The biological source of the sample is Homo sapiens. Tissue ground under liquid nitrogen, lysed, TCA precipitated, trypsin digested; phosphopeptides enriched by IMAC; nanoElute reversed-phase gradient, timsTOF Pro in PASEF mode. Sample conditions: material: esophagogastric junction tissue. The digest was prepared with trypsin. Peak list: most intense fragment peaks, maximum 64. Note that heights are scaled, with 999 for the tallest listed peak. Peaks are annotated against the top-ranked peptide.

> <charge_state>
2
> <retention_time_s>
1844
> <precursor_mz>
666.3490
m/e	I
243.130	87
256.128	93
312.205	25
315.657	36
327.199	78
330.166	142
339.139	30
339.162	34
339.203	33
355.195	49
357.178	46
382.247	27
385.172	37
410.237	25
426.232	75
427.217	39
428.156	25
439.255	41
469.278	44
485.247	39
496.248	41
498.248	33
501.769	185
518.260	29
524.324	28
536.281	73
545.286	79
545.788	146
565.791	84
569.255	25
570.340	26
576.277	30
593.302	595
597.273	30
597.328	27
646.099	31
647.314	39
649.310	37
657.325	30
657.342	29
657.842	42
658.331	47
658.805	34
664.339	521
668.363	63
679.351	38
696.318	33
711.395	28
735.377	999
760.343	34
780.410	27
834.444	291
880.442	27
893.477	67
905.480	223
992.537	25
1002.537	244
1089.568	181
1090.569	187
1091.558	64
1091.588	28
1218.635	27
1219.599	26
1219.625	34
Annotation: y7 at 735.377, y5 at 593.302, y6 at 664.339, y8 at 834.444, y10 at 1002.537, y9 at 905.480, y11 iso1 at 1090.569, y10²⁺ at 501.769, y11 at 1089.568, b3 at 330.166, internal SPA at 256.128, b2 at 243.130, y11²⁺ at 545.286, y11-H2O²⁺ at 536.281, b7 at 668.363, internal SPAV at 355.195, prec-NH3²⁺ at 657.842, y4 at 496.248, b4 at 427.217, y6-NH3 at 647.314, internal ESPA at 385.172, internal PAVA at 339.203, b5 at 498.248, y5-NH3 at 576.277, prec-H2O²⁺ at 657.342, b6 at 597.328, internal PAVAA at 410.237
First choice: IESPAVAAPAYSR, 99%
Formula: C59H94N16O19
Mass error: -3.5 ppm
Explained intensity: 74%
Bonds covered: 8 of 12
Cleavage: one end was not made by the enzyme